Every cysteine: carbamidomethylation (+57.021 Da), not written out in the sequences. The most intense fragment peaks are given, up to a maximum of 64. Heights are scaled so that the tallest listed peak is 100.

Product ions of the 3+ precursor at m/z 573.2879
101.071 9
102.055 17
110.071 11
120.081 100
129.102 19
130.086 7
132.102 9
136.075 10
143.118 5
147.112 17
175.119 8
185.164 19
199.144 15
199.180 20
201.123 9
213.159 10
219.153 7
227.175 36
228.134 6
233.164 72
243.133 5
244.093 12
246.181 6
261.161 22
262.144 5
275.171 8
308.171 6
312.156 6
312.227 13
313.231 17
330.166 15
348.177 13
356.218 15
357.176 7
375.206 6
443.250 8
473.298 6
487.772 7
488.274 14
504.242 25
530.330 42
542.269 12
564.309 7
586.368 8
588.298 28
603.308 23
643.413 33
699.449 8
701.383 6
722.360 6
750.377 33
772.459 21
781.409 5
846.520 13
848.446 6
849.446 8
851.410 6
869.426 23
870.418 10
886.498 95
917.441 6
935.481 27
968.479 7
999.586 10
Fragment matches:
mz,ion
102.06,imm(E)
110.07,imm(H)
120.08,imm(F)
129.10,y1-H2O
130.09,y1-NH3
143.12,a2
147.11,y1
201.12,y2-NH3
244.09,int. DGA
275.17,y3
308.17,b3
312.16,int. TEV-H2O
330.17,int. TEV
504.24,y5
542.27,b5
603.31,y6
750.38,y7
849.45,y8
851.41,b8-H2O
968.48,b9
Best hit: GIHFSPTEVFVNDGAK (near certain)
PTMs: none | Chemical formula: C78H116N20O24 | Intensity explained: 33% | From protein: LL-diaminopimelate aminotransferase (dapL, A0A3E4L0M9) | Location: 94-109 | Species: Bacteroides intestinalis | Measured neutral mass: 1716.842 Da | Order not shown by the fragments: G1-H3, F4-S5, P6-E8, N12-D13, G14-A15
Apparently also in the isolation window: FLNEIGGGIVK/2 at m/z 573.83, with y2 246.18, b2 261.16, y6 530.33, y7 643.41, y8 772.46, y9 886.50, y10 999.59

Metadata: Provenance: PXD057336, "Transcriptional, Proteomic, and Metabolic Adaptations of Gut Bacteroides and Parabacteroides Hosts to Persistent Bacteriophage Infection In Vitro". Protein digestion was performed with trypsin. Acquisition: HCD on Orbitrap Exploris 480.